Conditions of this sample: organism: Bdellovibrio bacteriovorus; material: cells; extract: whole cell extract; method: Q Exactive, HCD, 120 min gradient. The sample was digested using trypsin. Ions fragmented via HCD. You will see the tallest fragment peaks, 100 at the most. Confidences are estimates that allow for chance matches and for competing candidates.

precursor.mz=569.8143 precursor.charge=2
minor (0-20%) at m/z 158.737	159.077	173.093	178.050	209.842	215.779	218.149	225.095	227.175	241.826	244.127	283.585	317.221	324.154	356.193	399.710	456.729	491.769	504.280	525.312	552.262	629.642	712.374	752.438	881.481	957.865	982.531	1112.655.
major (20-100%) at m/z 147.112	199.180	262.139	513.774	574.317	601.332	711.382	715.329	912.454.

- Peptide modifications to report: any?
  No, there is none to report.

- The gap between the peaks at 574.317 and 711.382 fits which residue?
  The match is histidine (H): gap 137.065, residue mass 137.059.

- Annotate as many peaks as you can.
  147.11 -> y1 +K, 262.14 -> y2 +D, 574.32 -> y6, 711.38 -> y7 +H, 356.19 -> y7(2+), 399.71 -> y8(2+) +S, 912.45 -> y9 +N, 456.73 -> y9(2+), 227.18 -> b2 +II, 244.13 -> y2-H2O, 199.18 -> a2

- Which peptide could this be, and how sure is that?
  #1 IINSHGGVVDK, high, 99%

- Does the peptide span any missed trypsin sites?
  It has none.

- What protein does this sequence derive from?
  Adenylate cyclase (AZI86_17900, A0A150WEM8, Bdellovibrio bacteriovorus), residues 431 to 441 (not unique: other genes encoding it, 3).